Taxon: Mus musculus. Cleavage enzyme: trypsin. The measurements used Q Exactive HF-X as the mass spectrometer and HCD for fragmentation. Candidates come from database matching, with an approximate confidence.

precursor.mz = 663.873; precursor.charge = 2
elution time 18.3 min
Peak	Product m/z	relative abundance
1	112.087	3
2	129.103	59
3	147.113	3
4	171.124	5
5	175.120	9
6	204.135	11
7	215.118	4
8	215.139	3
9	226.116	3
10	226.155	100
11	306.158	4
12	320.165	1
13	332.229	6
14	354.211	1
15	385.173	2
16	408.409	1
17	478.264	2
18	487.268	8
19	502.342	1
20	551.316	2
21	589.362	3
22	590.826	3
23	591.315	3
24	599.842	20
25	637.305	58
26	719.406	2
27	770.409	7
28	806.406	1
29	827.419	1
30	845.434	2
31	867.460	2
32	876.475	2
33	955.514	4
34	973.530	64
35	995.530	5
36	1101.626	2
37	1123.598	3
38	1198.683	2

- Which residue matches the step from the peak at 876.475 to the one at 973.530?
  Taking the difference yields 97.055, in agreement with proline (P), residue mass 97.053.

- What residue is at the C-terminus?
  Lysine, i.e. K.

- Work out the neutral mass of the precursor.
  1325.731 Da = 2 × (m/z − 1.00728).

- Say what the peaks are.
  [(147.113, "y1+ +K"), (204.135, "y2+ +G"), (332.229, "y3+ +K"), (502.342, "y5+ +GL"), (589.362, "y6+ +S"), (876.475, "y9+ +GTE"), (973.530, "y10+ +P"), (487.268, "y10++"), (1101.626, "y11+ +K"), (551.316, "y11++"), (1198.683, "y12+ +P"), (599.842, "y12++"), (226.116, "b3+ +GAP"), (354.211, "b4+ +K"), (995.530, "b11+"), (1123.598, "b12+ +K"), (590.826, "b13++ +G"), (129.103, "y1-H2O+"), (955.514, "y10-H2O+"), (478.264, "y10-H2O++"), (591.315, "b7-H2O+"), (385.173, "int(PGTE)")]

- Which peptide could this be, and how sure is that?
  GAPKPGTESGLKGK
Estimated confidence: high, 99%